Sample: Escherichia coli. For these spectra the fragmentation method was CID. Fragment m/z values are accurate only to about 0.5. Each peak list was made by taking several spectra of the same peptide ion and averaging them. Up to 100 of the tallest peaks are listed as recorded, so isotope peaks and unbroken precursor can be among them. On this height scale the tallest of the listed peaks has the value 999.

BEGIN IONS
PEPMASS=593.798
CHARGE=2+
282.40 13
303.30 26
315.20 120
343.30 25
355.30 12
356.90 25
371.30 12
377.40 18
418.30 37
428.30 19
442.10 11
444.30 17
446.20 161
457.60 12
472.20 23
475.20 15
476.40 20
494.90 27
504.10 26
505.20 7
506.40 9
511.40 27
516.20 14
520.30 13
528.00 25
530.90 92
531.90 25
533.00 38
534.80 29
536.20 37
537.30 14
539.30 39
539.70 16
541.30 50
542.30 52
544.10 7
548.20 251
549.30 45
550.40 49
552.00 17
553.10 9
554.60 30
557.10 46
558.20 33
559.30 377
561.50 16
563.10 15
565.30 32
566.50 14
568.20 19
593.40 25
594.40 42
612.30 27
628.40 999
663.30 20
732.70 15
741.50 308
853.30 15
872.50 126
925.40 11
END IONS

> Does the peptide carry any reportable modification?
No, nothing to report.

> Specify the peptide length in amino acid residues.
Number of residues: 10.

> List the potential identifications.
DQAMIPEVQR
Posterior probability: 99%

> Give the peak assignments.
303.30 is y2 | 315.20 is b3 | 418.30 is a4 | 446.20 is b4 | 541.30 is b5-18 | 542.30 is b5-17 | 559.30 is b5 | 628.40 is y5 | 741.50 is y6 | 872.50 is y7

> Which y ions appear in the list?
y2, y5, y6 and y7.